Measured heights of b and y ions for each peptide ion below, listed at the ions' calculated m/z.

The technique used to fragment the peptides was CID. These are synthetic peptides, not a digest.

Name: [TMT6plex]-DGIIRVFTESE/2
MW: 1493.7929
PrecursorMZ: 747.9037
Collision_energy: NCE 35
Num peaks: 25
235.092 4 y2
345.197 32 b1
392.748 15 b5(2+)
402.219 10 b2
434.214 4 y7(2+)
442.282 5 b6(2+)
465.183 2 y4
515.303 37 b3
566.340 12 b8(2+)
575.809 1 y10(2+)
612.251 2 y5
628.387 19 b4
630.861 100 b9(2+)
674.377 39 b10(2+)
711.320 2 y6
784.488 7 b5
867.421 14 y7
883.556 4 b6
980.505 20 y8
1030.625 8 b7
1093.589 5 y9
1131.672 3 b8
1150.610 83 y10
1260.715 6 b9
1347.747 1 b10

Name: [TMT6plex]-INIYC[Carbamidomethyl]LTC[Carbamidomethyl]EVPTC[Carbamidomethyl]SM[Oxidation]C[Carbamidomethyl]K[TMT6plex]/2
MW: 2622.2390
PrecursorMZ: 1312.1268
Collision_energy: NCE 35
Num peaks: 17
457.297 8 b2
536.306 4 y2
570.381 12 b3
733.445 16 b4
865.893 4 y12(2+)
893.475 20 b5
1006.559 20 b6
1107.607 24 b7
1128.505 88 y7
1227.573 16 y8
1267.638 8 b8
1356.616 4 y9
1396.680 44 b9
1495.749 100 b10
1516.647 12 y10
1617.694 12 y11
1890.809 4 y13

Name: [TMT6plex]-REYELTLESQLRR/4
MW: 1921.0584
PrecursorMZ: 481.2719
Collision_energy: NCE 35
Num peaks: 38
175.119 14 y1
193.639 5 b1(2+)
222.656 1 y3(2+)
258.161 6 b2(2+)
286.685 2 y4(2+)
301.179 1 y7(3+)
330.201 100 y5(2+)
339.692 5 b3(2+)
372.556 2 y9(3+)
386.271 3 b1
394.722 7 y6(2+)
404.214 30 b4(2+)
415.570 2 y10(3+)
444.304 13 y3
451.264 10 y7(2+)
460.756 17 b5(2+)
469.925 4 y11(3+)
501.788 45 y8(2+)
511.279 23 b6(2+)
512.939 3 y12(3+)
515.314 4 b2
558.330 29 y9(2+)
567.821 42 b7(2+)
572.363 6 y4
583.323 62 b12(3+)
622.852 12 y10(2+)
632.343 95 b8(2+)
659.395 3 y5
675.859 5 b9(2+)
678.377 2 b3
704.383 12 y11(2+)
739.888 8 b10(2+)
768.904 5 y12(2+)
788.437 2 y6
796.430 4 b11(2+)
807.420 2 b4
920.504 2 b5
1021.552 2 b6

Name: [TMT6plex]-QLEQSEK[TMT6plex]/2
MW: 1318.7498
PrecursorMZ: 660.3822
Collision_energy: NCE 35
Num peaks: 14
358.229 85 b1
376.276 65 y1
425.229 3 y5(2+)
471.313 41 b2
481.771 3 y6(2+)
505.318 24 y2
592.350 50 y3
600.355 91 b3
720.409 62 y4
728.414 41 b4
815.446 21 b5
849.452 65 y5
944.489 41 b6
962.536 100 y6

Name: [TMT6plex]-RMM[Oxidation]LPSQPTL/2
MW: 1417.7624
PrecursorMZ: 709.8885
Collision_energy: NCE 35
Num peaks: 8
330.202 57 y3
545.293 71 y5
593.817 14 b8(2+)
642.346 43 y6
644.341 86 b9(2+)
664.347 14 b3
777.431 43 b4
1089.575 100 b7

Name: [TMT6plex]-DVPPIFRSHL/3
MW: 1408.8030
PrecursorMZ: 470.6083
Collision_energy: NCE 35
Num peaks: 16
330.185 4 y5(2+)
345.197 7 b1
356.193 2 y3
435.253 6 y7(2+)
444.266 74 b2
483.780 5 y8(2+)
512.294 4 y4
527.816 8 b7(2+)
533.314 3 y9(2+)
541.318 7 b3
571.332 9 b8(2+)
639.861 100 b9(2+)
659.362 39 y5
751.455 4 b5
772.446 11 y6
869.499 12 y7

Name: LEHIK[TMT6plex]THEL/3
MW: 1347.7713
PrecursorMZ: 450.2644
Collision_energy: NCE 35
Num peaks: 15
243.134 19 b2
261.145 2 y2
380.193 11 b3
398.203 5 y3
425.771 9 b5(2+)
428.758 13 y5(2+)
476.295 8 b6(2+)
485.300 28 y6(2+)
493.277 3 b4
499.251 5 y4
544.824 27 b7(2+)
553.830 100 y7(2+)
609.346 20 b8(2+)
618.351 37 y8(2+)
856.509 2 y5

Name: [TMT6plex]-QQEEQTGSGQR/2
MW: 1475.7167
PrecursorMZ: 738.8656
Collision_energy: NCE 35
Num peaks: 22
358.229 55 b1
360.199 9 y3
367.183 2 y7(2+)
431.704 5 y8(2+)
447.231 3 y4
486.287 43 b2
496.226 3 y9(2+)
504.252 35 y5
560.255 6 y10(2+)
605.300 34 y6
615.330 100 b3
733.359 9 y7
744.373 37 b4
862.401 69 y8
872.431 71 b5
973.479 45 b6
991.444 48 y9
1030.500 26 b7
1117.532 29 b8
1119.503 46 y10
1174.554 26 b9
1302.612 42 b10

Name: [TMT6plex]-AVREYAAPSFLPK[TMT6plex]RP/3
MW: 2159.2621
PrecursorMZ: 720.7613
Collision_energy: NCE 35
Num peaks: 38
278.692 4 b3(2+)
301.207 11 b1
343.213 11 b4(2+)
363.745 14 y4(2+)
400.276 14 b2
420.287 7 y5(2+)
424.745 4 b5(2+)
460.264 18 b6(2+)
493.821 14 y6(2+)
495.782 36 b7(2+)
537.337 11 y7(2+)
544.309 25 b8(2+)
556.377 18 b3
585.863 61 y8(2+)
587.825 43 b9(2+)
621.382 21 y9(2+)
629.430 39 y3
656.901 18 y10(2+)
661.359 100 b10(2+)
685.419 25 b4
726.482 36 y4
738.432 36 y11(2+)
802.954 18 y12(2+)
839.566 46 y5
848.483 7 b5
881.004 4 y13(2+)
919.520 14 b6
930.538 18 y14(2+)
945.056 50 b13(2+)
986.635 18 y6
990.557 43 b7
1023.107 4 b14(2+)
1073.667 14 y7
1170.720 39 y8
1174.642 7 b9
1241.757 11 y9
1321.710 11 b10
1434.794 14 b11